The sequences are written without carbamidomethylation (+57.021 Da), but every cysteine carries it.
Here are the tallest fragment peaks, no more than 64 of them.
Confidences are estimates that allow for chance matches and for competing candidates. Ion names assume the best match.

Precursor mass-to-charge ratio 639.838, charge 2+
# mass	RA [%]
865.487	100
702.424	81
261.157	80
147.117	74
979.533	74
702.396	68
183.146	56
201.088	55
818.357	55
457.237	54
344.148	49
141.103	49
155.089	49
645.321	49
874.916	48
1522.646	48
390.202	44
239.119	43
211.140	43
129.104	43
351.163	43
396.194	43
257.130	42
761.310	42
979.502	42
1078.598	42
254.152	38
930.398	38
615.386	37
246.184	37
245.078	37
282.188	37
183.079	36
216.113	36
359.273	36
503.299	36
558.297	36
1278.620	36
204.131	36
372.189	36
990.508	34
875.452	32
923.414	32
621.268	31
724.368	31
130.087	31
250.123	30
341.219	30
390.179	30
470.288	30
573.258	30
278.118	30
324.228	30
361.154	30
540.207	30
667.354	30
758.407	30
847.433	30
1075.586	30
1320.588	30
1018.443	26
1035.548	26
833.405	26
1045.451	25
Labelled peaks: 147.117 y1 +K, 246.184 y2 +V, 359.273 y3 +L, 615.386 y5 +QQ, 702.424 y6 +S, 865.487 y7 +Y, 979.533 y8 +N, 1078.598 y9 +V, 201.088 b2 +EA, 129.104 y1-H2O, 130.087 y1-NH3, 183.079 b2-H2O, 396.194 b4-H2O, 341.219 internal QLV
Sequence: EAVNYSQQLVK
Conf.: very strong, 99%
Competing matches: none close
PTMs: none
Chemical formula: C56H91N15O19
Backbone bonds with an ion: 8 of 10
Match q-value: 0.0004
Neutral mass: 1277.661 Da

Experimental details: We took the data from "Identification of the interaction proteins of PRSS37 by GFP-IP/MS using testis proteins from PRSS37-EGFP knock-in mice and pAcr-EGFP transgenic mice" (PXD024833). Species: Mus musculus. Recorded for this sample: material: testis; genotype: pAcr-EGFP transgenic; extract: anti-GFP immunoprecipitation. Cleaved with trypsin. MS used: TripleTOF 5600.